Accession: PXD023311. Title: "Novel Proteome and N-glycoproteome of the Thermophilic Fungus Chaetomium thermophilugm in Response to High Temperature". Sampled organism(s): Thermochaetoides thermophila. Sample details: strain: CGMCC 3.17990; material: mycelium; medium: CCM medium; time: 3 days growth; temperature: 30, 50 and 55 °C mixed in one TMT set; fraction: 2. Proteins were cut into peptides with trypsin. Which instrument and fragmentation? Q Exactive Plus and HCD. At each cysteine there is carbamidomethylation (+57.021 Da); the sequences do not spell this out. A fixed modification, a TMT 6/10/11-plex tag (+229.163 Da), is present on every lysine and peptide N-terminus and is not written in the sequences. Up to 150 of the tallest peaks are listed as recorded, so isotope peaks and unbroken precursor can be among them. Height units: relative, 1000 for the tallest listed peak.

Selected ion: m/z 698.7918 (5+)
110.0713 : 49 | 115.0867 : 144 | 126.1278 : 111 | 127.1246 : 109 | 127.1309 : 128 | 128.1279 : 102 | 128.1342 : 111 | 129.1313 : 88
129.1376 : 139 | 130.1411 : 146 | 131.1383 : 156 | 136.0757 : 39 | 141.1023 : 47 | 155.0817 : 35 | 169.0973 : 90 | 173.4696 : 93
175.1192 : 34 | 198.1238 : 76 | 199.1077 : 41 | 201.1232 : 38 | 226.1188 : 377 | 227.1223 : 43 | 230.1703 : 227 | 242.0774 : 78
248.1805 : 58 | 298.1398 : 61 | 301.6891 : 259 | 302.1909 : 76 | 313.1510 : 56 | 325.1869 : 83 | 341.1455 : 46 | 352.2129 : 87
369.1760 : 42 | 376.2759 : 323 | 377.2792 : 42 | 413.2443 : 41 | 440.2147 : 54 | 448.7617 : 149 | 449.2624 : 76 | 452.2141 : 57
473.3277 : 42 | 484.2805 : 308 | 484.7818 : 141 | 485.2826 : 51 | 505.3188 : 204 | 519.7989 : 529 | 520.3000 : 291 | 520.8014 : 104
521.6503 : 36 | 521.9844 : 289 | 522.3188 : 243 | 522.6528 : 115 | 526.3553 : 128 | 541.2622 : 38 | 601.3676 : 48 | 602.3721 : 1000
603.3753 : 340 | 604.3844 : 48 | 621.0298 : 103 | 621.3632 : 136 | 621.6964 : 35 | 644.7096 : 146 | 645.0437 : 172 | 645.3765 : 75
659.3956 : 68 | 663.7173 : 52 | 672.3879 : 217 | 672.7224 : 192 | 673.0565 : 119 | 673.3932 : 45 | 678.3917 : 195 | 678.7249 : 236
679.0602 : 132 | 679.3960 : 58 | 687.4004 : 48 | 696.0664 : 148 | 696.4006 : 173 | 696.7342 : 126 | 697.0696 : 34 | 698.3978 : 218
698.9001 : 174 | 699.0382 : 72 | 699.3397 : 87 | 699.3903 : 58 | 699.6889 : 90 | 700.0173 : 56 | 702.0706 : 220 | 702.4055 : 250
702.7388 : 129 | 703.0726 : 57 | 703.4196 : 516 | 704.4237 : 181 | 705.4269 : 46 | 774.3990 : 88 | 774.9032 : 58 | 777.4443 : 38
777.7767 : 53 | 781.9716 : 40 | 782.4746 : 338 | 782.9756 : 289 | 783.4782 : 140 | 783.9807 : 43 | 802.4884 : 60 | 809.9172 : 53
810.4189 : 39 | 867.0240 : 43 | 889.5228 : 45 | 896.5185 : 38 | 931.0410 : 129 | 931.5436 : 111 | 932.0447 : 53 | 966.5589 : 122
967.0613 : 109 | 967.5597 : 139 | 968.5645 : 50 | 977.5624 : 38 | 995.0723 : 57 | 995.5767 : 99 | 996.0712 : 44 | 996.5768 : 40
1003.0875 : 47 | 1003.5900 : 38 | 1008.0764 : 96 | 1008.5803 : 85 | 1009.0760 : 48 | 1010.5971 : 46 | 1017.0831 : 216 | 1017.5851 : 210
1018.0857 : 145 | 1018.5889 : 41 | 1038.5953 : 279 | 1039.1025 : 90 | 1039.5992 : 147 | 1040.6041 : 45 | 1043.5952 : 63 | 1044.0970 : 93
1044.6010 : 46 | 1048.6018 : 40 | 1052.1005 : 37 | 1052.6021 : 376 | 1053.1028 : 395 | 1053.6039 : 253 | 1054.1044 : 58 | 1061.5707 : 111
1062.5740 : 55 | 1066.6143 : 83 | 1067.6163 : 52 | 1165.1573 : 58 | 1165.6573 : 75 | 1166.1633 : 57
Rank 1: RPEAAAAAAPAKPAEATAPQVN(deam)GSVTPEK with an M+1 precursor
P(correct): 90%
Next best: none
Mods: deamidation on N22
Molecular formula: C144[13C]12H257N38[15N]3O48
Intensity explained: 79%
Source protein: ubiquitinyl hydrolase 1 (CTHT_0063590, G0SEF8)
Position in protein: 434-462
Assignments: 126.1278: reporter ion, 127.1246: reporter ion, 127.1309: reporter ion, 128.1279: reporter ion, 128.1342: reporter ion, 129.1313: reporter ion, 129.1376: reporter ion, 130.1411: reporter ion, 131.1383: reporter ion, 141.1023: internal-AP-CO, 169.0973: internal-AP, 198.1238: internal-PQ-CO, 199.1077: internal-TP, 201.1232: internal-VT, 226.1188: internal-PQ, 227.1223: internal-PQ 13C, 230.1703: intact tag, 298.1398: internal-PEA, 301.6891: y3++, 302.1909: y3++ 13C, 325.1869: internal-PQV, 352.2129: y4++, 369.1760: internal-PEAA, 376.2759: y1, 377.2792: y1 13C, 413.2443: b6++, 440.2147: internal-PQVN(deam), 448.7617: b7++, 449.2624: b7++ 13C, 484.2805: b8++, 484.7818: b8++ 13C, 485.2826: b8++ 13C2, 505.3188: y2, 519.7989: b9++, 520.3000: b9++ 13C, 520.8014: b9++ 13C2, 521.9844: b12+++, 522.3188: b12+++ 13C, 522.6528: b12+++ 13C2, 526.3553: internal-PAK, 541.2622: internal-PAEATA, 602.3721: y3, 603.3753: y3 13C, 604.3844: y3 13C2, 621.0298: b15+++, 621.3632: b15+++ 13C, 621.6964: b15+++ 13C2, 644.7096: b16+++, 645.0437: b16+++ 13C, 645.3765: b16+++ 13C2, 678.3917: b17+++, 678.7249: b17+++ 13C, 679.0602: b17+++ 13C2, 679.3960: b17+++ 13C3, 702.0706: b18+++, 702.4055: b18+++ 13C, 702.7388: b18+++ 13C2, 703.0726: b18+++ 13C3, 703.4196: y4, 704.4237: y4 13C, 705.4269: y4 13C2, 782.4746: b12++, 782.9756: b12++ 13C, 783.4782: b12++ 13C2, 783.9807: b12++ 13C3, 802.4884: y5, 889.5228: y6, 896.5185: b7, 931.0410: b15++, 931.5436: b15++ 13C, 932.0447: b15++ 13C2, 966.5589: b16++, 967.0613: b16++ 13C, 967.5597: b16++ 13C2, 1008.0764: b17-H2O++, 1008.5803: b17-H2O++ 13C, 1009.0760: b17-H2O++ 13C2, 1010.5971: a9, 1017.0831: b17++, 1017.5851: b17++ 13C, 1018.0857: b17++ 13C2, 1018.5889: b17++ 13C3, 1038.5953: b9, 1039.5992: b9 13C, 1040.6041: b9 13C2, 1043.5952: b18-H2O++, 1044.0970: b18-NH3++, 1044.6010: b18-NH3++ 13C, 1052.6021: b18++, 1053.1028: b18++ 13C, 1053.6039: b18++ 13C2, 1054.1044: b18++ 13C3, 1061.5707: y8, 1062.5740: y8 13C, 1165.1573: b20++, 1165.6573: b20++ 13C, 1166.1633: b20++ 13C2